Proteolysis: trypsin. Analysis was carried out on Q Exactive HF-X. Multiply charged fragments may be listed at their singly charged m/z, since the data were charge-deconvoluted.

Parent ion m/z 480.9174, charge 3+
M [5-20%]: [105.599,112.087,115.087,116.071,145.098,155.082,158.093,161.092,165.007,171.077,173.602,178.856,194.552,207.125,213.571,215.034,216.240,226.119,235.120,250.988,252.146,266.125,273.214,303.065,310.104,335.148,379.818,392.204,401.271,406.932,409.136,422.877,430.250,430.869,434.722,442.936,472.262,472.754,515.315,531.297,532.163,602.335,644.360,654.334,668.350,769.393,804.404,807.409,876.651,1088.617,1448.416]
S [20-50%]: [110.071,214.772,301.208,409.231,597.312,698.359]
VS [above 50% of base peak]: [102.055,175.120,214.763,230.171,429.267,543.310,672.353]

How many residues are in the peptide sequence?
It has 11 residues.

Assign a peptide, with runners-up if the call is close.
[TMT6plex]-AQNEATSTPHR (0.99)

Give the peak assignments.
y1 = 175.120, y3 = 409.231, y5 = 597.312, y6 = 698.359, y7 = 769.393, b1 = 301.208, b2 = 429.267, b3 = 543.310, b4 = 672.353, y1-NH3 = 158.093, y3-NH3 = 392.204, a1 = 273.214, a2 = 401.271, a3 = 515.315, a4 = 644.360, internal-PH-CO = 207.125, internal-PH = 235.120, immonium E = 102.055, immonium H = 110.071, immonium R-NH3 = 112.087, intact tag = 230.171